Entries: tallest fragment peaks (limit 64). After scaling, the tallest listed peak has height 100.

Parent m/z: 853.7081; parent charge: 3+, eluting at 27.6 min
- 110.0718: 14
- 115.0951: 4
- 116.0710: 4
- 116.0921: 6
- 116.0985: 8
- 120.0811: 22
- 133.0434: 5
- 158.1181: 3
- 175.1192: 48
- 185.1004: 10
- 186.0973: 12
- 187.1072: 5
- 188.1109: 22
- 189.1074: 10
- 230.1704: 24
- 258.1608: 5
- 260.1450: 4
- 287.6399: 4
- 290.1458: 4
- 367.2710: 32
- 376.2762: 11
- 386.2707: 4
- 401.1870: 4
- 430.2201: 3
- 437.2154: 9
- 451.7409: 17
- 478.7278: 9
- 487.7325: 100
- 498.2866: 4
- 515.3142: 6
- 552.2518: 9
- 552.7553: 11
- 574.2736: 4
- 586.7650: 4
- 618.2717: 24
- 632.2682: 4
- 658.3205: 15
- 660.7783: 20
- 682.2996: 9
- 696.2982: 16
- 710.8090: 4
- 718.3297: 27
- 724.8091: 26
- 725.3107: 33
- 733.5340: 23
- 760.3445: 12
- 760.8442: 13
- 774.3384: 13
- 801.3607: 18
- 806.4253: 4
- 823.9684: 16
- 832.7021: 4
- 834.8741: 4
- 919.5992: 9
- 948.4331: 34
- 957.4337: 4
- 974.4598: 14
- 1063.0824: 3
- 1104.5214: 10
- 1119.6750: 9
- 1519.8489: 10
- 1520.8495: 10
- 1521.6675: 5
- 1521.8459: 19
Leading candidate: (+229.16)-REC(+57.02)PSDEC(+57.02)GAGVFM(+15.99)GSHFDR
How sure: 99%
Modifications: a TMT 6/10/11-plex tag on the N-terminus, carbamidomethylation on C3, carbamidomethylation on C8 and oxidation on M14
Theoretical neutral mass: 2558.0940 Da
Error: +3.3 ppm
Matched intensity: 61%
Bonds covered: 15 of 19
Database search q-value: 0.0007
Protein match: Ubiquitin-ribosomal protein eS31 fusion protein (Rps27a, P62983)
Residues: 119-138
Neutral mass: 2558.102 Da
Stretches of unproven order: C3-S5, F13-M14, G15-S16
Identified fragments:
mz,ion
110.0718,imm. H
120.0811,imm. F
133.0434,imm. C(cam)
175.1192,y1
230.1704,cleaved tag
258.1608,b2++
287.6399,y4++
290.1458,y2
386.2707,b1
430.2201,b5++
437.2154,y3
478.7278,b6-H2O++
487.7325,b6++
498.2866,b2-NH3
515.3142,b2
552.2518,b7++
552.7553,b7++ isotope
574.2736,y4
632.2682,b8++
658.3205,b3-NH3
660.7783,b9++
696.2982,b10++
718.3297,y6
724.8091,b11++
725.3107,b11++ isotope
774.3384,b12++
801.3607,y7-CH4SO
948.4331,y8-CH4SO
957.4337,b6-NH3
974.4598,b6
1104.5214,y10-CH4SO

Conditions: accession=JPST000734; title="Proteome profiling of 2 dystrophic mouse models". The sample is from Mus musculus. Experimental condition: strain: C57BL/6 background; material: tibialis anterior muscle; health: mixed: healthy and Duchenne muscular dystrophy models; time: 16 weeks of age; multiplexed genotypes: wild type, mdx, mdx52 (3 mice each); fraction: IEF fraction 62. The digestion used trypsin. MS2 spectra: HCD, acquired on Q Exactive.